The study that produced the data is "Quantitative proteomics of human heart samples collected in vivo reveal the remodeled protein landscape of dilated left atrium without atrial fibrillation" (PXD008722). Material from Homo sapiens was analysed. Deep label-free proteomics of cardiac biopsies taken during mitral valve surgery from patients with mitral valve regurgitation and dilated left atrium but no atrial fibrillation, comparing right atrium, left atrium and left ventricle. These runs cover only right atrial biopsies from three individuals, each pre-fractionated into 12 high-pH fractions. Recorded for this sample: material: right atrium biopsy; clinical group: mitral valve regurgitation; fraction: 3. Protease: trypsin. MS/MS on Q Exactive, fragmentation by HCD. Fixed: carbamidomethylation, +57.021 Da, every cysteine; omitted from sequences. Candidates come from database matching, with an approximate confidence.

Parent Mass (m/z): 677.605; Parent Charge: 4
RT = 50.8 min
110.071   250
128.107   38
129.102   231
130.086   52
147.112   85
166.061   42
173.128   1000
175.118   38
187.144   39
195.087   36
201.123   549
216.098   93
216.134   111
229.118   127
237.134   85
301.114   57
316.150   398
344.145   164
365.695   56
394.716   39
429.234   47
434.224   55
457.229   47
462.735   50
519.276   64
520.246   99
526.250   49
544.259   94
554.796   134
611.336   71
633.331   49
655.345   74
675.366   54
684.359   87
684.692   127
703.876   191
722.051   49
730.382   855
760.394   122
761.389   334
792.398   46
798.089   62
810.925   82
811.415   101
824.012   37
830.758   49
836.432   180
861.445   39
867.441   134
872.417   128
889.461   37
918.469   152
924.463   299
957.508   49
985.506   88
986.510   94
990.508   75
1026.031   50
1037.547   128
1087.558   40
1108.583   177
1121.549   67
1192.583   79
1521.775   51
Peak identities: 175.118 [y1], 520.246 [y6], 633.331 [y7], 730.382 [y8], 365.695 [y8²⁺], 867.441 [y9], 434.224 [y9²⁺], 924.463 [y10], 462.735 [y10²⁺], 1037.547 [y11], 519.276 [y11²⁺], 1108.583 [y12], 554.796 [y12²⁺], 611.336 [y13²⁺], 675.366 [y15²⁺], 703.876 [y16²⁺], 1521.775 [y17], 761.389 [y17²⁺], 810.925 [y18²⁺], 918.469 [y20²⁺], 655.345 [y21³⁺], 1026.031 [y22²⁺], 684.359 [y22³⁺], 722.051 [y23³⁺], 760.394 [y24³⁺], 798.089 [y25³⁺], 836.432 [y26³⁺], 201.123 [b2], 316.150 [b3], 429.234 [b4], 544.259 [b5], 1087.558 [b10], 526.250 [b5-H2O], 173.128 [a2], 195.087 [internal GH], 216.098 [internal TN], 216.134 [internal SK], 229.118 [internal LD], 301.114 [internal N[+0.9840]GGA], 344.145 [internal DLD], 457.229 [internal LDLD], 110.071 [imm(H)], 684.692 [y22³⁺ 13C]
Possible peptides:
* SLDLDISKTNVN[+0.9840]GGAIALGHPLGGSGSR	confident
Modifications: deamidation on N12; Formula: C114H191N35O41; Bonds covered: 20 of 27; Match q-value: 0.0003; Species: Homo sapiens; Precursor neutral mass: 2706.391 Da; Stretches of unproven order: S1-L2, T9-N10, G14-A15, G23-S27